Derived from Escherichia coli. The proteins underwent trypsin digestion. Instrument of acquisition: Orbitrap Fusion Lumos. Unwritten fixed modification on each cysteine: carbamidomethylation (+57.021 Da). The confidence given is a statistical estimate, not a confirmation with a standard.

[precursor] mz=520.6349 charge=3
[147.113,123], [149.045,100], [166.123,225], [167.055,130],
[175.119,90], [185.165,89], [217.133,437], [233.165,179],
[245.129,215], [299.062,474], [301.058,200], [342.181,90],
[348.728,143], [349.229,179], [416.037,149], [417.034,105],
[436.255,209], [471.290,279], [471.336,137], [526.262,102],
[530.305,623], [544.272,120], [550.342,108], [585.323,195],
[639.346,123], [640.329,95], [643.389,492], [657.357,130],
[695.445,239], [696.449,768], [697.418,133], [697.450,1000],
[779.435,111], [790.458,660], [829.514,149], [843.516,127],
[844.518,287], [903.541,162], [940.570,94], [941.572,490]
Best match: QSNTLLIFINQIR (0.99)
Elemental formula: C70H118N20O20 | Calculated monoisotopic mass: 1558.8831 Da | Error: -0.2 ppm | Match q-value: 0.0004 | Source protein: Protein RecA (recA, P0A7G8) | Position in protein: 185-197 | Organism: Escherichia coli | Observed mass: 1558.883 Da | Stretches of unproven order: Q1-L5, N10-I12
Marked peaks:
y1 175.12
b5-H2O 526.26
y4 530.31
b5 544.27
b6-H2O 639.35
b6-NH3 640.33
y5 643.39
b6 657.36
y6 790.46
y7 903.54